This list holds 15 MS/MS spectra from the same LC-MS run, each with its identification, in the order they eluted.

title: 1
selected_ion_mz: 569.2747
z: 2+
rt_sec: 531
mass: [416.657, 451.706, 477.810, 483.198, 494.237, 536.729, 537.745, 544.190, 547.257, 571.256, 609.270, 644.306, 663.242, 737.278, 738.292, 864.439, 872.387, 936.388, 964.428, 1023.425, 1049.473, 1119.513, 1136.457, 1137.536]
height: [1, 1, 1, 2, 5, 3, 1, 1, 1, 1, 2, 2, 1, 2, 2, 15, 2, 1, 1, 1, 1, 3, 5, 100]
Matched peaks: 494.237 y(4), 609.270 y(5), 864.439 y(7), 644.306 b(6), 1049.473 y(9)-NH3, 1137.536 precursor
Match: ASDVRDTSMR (90%)
PTMs: none | Bond coverage: 3 of 9 | Observed mass: 1136.535 Da

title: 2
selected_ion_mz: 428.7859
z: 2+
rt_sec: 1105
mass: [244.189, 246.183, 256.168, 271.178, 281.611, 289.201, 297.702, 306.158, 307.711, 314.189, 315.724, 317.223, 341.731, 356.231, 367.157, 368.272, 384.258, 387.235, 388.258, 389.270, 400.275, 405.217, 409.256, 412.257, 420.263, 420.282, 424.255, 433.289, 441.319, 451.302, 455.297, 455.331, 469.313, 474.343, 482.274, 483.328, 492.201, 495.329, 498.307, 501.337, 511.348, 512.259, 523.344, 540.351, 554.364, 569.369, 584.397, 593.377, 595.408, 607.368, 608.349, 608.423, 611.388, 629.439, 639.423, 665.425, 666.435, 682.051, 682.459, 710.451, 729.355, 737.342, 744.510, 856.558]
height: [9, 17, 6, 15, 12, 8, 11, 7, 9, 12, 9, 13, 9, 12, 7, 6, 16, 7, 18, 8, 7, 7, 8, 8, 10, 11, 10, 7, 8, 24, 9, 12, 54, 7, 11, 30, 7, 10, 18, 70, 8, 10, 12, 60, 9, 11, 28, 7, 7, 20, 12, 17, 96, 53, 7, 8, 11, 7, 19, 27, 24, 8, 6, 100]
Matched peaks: 246.183 y(2), 317.223 y(3), 388.258 y(4), 501.337 y(5), 629.439 y(6), 400.275 y(8)++, 356.231 b(4), 469.313 b(5), 540.351 b(6), 611.388 b(7), 710.451 b(8), 451.302 b(5)-H2O, 593.377 b(7)-H2O, 441.319 a(5), 682.459 a(8), 256.168 internal IAA
Match: GGLKIAAVK (99%)
PTMs: none | Bond coverage: 7 of 8 | Observed mass: 855.557 Da

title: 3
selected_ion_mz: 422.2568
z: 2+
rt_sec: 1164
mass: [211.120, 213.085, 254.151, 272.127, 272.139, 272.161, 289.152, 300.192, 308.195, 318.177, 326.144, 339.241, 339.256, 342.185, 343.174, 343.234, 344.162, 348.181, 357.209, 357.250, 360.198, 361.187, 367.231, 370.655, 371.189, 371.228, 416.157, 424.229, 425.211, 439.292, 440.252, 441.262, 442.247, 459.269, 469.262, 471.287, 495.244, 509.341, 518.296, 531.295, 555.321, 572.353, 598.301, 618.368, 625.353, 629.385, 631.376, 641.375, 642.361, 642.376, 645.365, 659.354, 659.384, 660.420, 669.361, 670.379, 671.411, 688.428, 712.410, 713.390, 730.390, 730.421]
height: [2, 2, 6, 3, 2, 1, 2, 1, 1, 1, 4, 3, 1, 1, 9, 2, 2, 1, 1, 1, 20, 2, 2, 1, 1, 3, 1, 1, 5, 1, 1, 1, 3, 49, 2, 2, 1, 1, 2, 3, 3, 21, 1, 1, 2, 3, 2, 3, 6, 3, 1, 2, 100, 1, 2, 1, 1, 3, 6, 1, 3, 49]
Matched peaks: 360.198 y(3), 459.269 y(4), 572.353 y(5), 659.384 y(6), 730.421 y(7), 272.161 b(3), 272.139 y(2)-NH3, 343.174 y(3)-NH3, 555.321 y(5)-NH3, 641.375 y(6)-H2O, 642.361 y(6)-NH3, 712.410 y(7)-H2O, 713.390 y(7)-NH3, 254.151 b(3)-H2O, 367.231 b(4)-H2O, 300.192 internal SLV, 371.228 internal ASLV
Match: LASLVANR (99%)
PTMs: none | Bond coverage: 5 of 7 | Observed mass: 842.499 Da

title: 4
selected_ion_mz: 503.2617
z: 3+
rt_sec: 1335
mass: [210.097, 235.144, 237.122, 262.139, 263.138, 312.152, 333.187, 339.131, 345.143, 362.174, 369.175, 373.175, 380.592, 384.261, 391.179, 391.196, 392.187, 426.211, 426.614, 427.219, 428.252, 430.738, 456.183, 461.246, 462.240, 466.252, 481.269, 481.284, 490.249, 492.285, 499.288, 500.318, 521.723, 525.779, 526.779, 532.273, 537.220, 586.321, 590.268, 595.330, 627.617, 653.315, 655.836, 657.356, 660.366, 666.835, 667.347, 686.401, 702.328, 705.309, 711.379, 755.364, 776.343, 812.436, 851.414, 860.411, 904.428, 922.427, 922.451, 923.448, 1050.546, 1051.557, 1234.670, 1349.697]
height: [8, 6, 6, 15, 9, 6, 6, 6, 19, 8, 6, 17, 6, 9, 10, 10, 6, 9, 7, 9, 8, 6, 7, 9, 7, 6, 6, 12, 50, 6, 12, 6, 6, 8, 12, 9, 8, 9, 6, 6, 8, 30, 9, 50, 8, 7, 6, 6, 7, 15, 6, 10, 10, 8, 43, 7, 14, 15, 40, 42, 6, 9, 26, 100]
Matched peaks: 262.139 y(2), 391.179 y(3), 490.249 y(4), 653.315 y(5), 851.414 y(7), 426.211 y(7)++, 922.451 y(8), 1050.546 y(9), 525.779 y(9)++, 1234.670 y(11), 1349.697 y(12), 345.143 b(4), 586.321 b(6), 657.356 b(7), 373.175 y(3)-H2O, 369.175 y(6)-NH3++, 666.835 y(12)-NH3++, 235.144 internal YV-CO, 263.138 internal YV, 362.174 internal PTY, 384.261 internal ALKA, 428.252 internal DALK, 705.309 internal PTYVED, 923.448 y(8) 13C
Match: SADALKAPTYVEDK (99%)
PTMs: none | Bond coverage: 10 of 13 | Observed mass: 1506.763 Da

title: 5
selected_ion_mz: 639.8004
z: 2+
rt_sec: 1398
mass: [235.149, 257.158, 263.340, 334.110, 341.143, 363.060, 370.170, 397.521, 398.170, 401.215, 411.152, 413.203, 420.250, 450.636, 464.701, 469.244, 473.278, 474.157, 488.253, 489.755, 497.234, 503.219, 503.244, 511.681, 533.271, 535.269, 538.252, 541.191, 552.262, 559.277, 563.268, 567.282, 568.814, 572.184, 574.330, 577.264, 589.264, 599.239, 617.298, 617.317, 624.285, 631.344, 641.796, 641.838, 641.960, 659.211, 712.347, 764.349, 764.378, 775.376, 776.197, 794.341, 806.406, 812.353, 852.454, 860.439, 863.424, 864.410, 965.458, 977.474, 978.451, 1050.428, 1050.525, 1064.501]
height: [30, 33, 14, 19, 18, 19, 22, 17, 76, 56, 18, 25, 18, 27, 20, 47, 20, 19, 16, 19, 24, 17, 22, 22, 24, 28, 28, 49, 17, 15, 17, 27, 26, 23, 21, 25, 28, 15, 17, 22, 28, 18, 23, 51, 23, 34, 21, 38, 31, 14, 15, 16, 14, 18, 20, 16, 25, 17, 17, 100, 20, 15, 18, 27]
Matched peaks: 401.215 y(3), 617.298 y(5), 764.349 y(6), 863.424 y(7), 977.474 y(9), 341.143 b(4)-H2O, 398.170 b(5)-H2O, 497.234 b(6)-H2O
Match: ETAGGVFDTPER (90%)
PTMs: none | Bond coverage: 5 of 11 | Observed mass: 1277.586 Da

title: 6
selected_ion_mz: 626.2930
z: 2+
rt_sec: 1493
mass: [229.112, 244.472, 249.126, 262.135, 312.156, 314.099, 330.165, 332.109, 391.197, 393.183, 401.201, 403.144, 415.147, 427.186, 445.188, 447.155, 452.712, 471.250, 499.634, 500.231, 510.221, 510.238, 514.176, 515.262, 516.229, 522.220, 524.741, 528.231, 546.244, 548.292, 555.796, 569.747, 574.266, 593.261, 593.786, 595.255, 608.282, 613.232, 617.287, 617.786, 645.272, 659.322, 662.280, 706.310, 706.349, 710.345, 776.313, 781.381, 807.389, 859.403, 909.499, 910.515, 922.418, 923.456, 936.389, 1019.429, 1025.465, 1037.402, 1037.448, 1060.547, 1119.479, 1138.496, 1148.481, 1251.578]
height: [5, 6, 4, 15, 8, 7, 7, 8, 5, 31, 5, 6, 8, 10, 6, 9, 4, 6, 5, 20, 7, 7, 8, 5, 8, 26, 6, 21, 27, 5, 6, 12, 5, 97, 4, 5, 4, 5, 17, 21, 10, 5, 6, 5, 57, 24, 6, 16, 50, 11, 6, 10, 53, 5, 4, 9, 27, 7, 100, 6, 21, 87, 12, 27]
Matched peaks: 262.135 y(2), 393.183 y(3), 522.220 y(4), 593.261 y(5), 706.349 y(6), 807.389 y(7), 922.418 y(8), 1037.448 y(9), 1138.496 y(10), 569.747 y(10)++, 330.165 b(3), 445.188 b(4), 546.244 b(5), 659.322 b(6), 859.403 b(8), 452.712 y(8)-H2O++, 1019.429 y(9)-H2O, 510.221 y(9)-H2O++, 312.156 b(3)-H2O, 427.186 b(4)-H2O, 528.231 b(5)-H2O, 617.287 precursor-H2O++, 617.786 precursor-NH3++, 1251.578 precursor, 314.099 internal TDD-H2O, 332.109 internal TDD, 401.201 internal DTIA, 447.155 internal AEMD
Match: LTDDTIAEMDK (99%)
PTMs: none | Bond coverage: 9 of 10 | Observed mass: 1250.571 Da

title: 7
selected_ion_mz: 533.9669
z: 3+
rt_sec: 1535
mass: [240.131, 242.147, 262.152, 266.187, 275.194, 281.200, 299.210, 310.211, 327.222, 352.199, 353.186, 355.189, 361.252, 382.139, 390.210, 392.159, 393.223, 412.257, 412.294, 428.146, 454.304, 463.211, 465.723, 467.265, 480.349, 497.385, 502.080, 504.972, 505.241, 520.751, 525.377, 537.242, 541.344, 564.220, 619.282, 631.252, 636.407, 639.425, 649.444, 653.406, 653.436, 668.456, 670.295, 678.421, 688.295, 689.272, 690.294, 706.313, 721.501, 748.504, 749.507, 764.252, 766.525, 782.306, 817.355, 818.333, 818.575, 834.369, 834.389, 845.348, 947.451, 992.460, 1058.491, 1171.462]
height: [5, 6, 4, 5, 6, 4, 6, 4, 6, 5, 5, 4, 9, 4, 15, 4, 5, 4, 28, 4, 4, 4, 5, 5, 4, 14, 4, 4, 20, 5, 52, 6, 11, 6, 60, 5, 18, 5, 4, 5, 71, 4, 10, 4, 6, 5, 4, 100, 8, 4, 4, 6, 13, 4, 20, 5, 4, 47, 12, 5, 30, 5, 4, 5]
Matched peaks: 262.152 y(2), 390.210 y(3), 505.241 y(4), 619.282 y(5), 706.313 y(6), 834.369 y(7), 947.451 y(8), 299.210 b(3), 412.294 b(4), 525.377 b(5), 653.436 b(6), 327.222 b(6)++, 766.525 b(7), 688.295 y(6)-H2O, 465.723 y(8)-NH3++, 1058.491 y(9)-NH3, 281.200 b(3)-H2O, 636.407 b(6)-NH3, 748.504 b(7)-H2O, 497.385 a(5), 454.304 internal VLLQ
Match: KAVLLQLQSNDQSR (99%)
PTMs: none | Bond coverage: 10 of 13 | Observed mass: 1598.879 Da

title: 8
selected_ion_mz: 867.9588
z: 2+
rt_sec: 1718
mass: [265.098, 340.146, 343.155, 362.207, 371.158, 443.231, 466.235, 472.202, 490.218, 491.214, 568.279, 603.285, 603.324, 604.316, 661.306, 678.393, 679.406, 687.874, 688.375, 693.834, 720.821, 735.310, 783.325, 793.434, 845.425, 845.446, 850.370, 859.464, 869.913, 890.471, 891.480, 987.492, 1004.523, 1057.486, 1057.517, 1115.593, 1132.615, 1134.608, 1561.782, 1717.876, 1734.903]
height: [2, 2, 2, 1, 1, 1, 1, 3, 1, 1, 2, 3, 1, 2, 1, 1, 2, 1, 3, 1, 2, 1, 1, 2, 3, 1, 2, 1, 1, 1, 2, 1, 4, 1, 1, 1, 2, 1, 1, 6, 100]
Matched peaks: 678.393 y(6), 793.434 y(7), 890.471 y(8), 1004.523 y(9), 1132.615 y(10), 687.874 y(12)++, 490.218 b(5), 845.446 b(8), 1057.517 b(10), 987.492 y(9)-NH3, 1115.593 y(10)-NH3, 343.155 b(4)-H2O, 472.202 b(5)-H2O, 1734.903 precursor
Match: TATSEIKNPDGSIVFR (90%)
PTMs: none | Bond coverage: 7 of 15 | Observed mass: 1733.903 Da

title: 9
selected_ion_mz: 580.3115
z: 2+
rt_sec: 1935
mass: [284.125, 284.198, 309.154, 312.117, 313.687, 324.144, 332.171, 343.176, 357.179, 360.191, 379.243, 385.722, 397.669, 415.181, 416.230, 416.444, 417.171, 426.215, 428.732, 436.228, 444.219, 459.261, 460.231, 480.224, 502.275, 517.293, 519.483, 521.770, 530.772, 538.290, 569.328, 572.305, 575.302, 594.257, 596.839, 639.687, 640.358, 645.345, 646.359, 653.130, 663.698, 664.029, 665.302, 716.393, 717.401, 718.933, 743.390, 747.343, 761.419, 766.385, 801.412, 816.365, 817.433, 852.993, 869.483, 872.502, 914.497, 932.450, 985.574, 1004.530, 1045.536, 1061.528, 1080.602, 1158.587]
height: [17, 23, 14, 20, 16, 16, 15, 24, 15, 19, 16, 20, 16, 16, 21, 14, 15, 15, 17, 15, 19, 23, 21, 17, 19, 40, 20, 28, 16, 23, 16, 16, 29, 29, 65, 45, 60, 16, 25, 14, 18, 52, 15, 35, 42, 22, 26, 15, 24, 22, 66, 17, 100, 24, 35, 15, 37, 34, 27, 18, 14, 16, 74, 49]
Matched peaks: 517.293 y(5), 645.345 y(7), 716.393 y(8), 817.433 y(9), 530.772 y(11)++, 343.176 b(3), 444.219 b(4), 521.770 y(11)-H2O++, 426.215 b(4)-H2O
Match: VGWTAGAGLEAK (90%)
PTMs: none | Bond coverage: 5 of 11 | Observed mass: 1158.608 Da

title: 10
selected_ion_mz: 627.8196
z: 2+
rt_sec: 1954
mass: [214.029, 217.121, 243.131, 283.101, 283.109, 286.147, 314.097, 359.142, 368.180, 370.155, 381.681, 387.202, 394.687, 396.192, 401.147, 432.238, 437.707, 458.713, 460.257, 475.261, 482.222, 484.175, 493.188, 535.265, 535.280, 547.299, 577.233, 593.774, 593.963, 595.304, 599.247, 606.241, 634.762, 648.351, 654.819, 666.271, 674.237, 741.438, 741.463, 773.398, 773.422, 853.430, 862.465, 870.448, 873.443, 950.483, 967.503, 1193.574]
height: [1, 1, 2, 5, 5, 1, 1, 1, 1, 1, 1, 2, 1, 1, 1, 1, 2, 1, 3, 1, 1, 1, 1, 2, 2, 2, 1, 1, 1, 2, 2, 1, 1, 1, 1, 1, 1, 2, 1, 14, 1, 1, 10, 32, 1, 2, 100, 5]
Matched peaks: 547.299 y(4), 773.398 y(6), 387.202 y(6)++, 870.448 y(7), 967.503 y(8), 853.430 y(7)-NH3, 950.483 y(8)-NH3
Match: WTPPPEMIQR (90%)
PTMs: none | Bond coverage: 4 of 9 | Observed mass: 1253.625 Da

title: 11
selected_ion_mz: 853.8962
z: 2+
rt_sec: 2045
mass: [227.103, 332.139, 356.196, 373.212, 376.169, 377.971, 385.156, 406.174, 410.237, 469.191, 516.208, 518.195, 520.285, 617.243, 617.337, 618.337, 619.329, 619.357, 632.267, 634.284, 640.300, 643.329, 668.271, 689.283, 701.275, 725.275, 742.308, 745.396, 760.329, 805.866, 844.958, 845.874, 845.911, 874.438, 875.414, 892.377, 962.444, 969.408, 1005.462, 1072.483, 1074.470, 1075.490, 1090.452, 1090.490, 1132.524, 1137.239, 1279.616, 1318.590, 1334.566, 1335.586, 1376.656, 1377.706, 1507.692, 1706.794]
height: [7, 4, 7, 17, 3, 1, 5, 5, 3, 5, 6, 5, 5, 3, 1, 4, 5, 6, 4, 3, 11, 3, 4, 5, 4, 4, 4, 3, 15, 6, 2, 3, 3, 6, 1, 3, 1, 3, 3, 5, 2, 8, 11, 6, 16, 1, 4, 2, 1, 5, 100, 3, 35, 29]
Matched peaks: 373.212 y(3), 520.285 y(4), 617.337 y(5), 745.396 y(6), 874.438 y(7), 1075.490 y(9), 1132.524 y(10), 1279.616 y(11), 640.300 y(11)++, 1376.656 y(12), 1507.692 y(13), 1090.452 b(10), 1334.566 b(12), 1706.794 precursor, 227.103 internal PE, 376.169 internal MPF, 406.174 internal FGSN, 632.267 internal PFGSNE
Match: AQMPFGSNEQPFPEK (99%)
PTMs: none | Bond coverage: 10 of 14 | Observed mass: 1705.778 Da

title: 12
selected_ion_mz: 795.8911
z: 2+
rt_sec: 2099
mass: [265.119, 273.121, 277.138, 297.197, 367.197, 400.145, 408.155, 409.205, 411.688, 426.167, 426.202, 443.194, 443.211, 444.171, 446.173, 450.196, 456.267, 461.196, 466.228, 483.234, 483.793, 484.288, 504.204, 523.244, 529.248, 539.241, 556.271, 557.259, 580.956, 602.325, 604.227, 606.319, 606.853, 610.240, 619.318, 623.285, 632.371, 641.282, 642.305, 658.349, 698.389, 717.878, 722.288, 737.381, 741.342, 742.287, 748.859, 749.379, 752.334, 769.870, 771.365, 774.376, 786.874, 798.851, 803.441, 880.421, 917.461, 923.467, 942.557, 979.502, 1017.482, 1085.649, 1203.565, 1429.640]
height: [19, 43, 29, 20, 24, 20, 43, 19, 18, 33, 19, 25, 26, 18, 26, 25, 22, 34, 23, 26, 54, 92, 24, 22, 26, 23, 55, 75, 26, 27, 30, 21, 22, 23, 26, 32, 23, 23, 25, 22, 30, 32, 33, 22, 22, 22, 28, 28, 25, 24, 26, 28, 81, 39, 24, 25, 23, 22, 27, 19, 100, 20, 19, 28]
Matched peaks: 409.205 y(3), 466.228 y(4), 1017.482 y(9), 461.196 b(5), 444.171 b(5)-NH3, 556.271 b(6)-H2O, 786.874 precursor-H2O++
Match: QGSSTITTTFTGDFK (90%)
PTMs: none | Bond coverage: 4 of 14 | Observed mass: 1589.768 Da

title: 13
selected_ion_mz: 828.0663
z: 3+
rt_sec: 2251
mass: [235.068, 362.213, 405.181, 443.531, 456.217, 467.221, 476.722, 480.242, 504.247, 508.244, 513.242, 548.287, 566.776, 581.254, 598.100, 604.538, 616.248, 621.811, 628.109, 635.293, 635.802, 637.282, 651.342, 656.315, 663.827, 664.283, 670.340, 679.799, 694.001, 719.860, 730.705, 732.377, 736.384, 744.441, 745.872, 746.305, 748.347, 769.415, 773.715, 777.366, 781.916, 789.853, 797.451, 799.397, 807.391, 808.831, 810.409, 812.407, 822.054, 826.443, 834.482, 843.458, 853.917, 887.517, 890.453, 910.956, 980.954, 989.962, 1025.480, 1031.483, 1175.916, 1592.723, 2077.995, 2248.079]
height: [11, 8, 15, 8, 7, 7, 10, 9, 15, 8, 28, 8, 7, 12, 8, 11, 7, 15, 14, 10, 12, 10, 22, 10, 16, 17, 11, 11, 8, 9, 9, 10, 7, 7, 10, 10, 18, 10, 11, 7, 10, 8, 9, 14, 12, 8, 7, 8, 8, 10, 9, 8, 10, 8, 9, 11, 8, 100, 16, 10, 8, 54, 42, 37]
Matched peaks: 1025.480 y(10), 513.242 y(10)++, 679.799 y(13)++, 748.347 y(14)++, 1592.723 y(15), 989.962 y(18)++, 2077.995 y(19), 2248.079 y(21), 405.181 b(4), 504.247 b(5), 664.283 b(6), 777.366 b(7), 890.453 b(8), 980.954 y(18)-H2O++, 822.054 precursor-H2O+++
Match: M[Oxidation]SGLVC[Carbamidomethyl]LLPHGFEGQGPEHSSAR (90%)
PTMs: oxidation on M1 and carbamidomethylation on C6 | Bond coverage: 9 of 22 | Observed mass: 2481.177 Da

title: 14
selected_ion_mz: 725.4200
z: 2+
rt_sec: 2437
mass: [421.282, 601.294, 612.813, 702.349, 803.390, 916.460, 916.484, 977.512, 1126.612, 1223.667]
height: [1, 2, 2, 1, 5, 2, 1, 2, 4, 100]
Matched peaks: 601.294 y(5), 702.349 y(6), 803.390 y(7), 916.484 y(8), 1126.612 y(10), 1223.667 y(11), 421.282 b(4)
Match: LLPPLITTPEEAR (99%)
PTMs: none | Bond coverage: 7 of 12 | Observed mass: 1448.825 Da

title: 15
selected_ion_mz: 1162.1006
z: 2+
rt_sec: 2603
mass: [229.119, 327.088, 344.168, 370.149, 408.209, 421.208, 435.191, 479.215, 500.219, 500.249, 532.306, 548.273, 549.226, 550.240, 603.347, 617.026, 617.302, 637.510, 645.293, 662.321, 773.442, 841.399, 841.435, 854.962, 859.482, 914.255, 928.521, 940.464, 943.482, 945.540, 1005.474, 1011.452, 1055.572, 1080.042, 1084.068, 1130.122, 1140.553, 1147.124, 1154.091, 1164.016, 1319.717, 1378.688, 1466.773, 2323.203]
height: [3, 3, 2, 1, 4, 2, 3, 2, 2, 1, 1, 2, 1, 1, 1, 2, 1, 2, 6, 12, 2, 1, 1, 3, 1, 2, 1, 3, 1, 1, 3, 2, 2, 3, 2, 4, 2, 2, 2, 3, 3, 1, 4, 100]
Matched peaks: 532.306 y(5), 603.347 y(6), 773.442 y(8), 945.540 y(10), 1084.068 y(20)++, 435.191 b(4), 548.273 b(5), 662.321 b(6), 1005.474 b(9), 1378.688 b(12), 928.521 y(10)-NH3, 645.293 b(6)-NH3, 841.399 b(8)-NH3, 2323.203 precursor
Match: VGYDLNPVM[Oxidation]PYLTAGIAGSQIK (90%)
PTMs: oxidation on M9 | Bond coverage: 9 of 21 | Observed mass: 2322.187 Da

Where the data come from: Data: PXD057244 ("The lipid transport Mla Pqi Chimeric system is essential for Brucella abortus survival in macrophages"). Source organism: Brucella abortus. The sample: material: cell lysate; extract: Strep-tag affinity pull-down of MpcA (MagStrep XT beads). Cleavage enzyme: trypsin. Analysis was carried out on timsTOF Pro.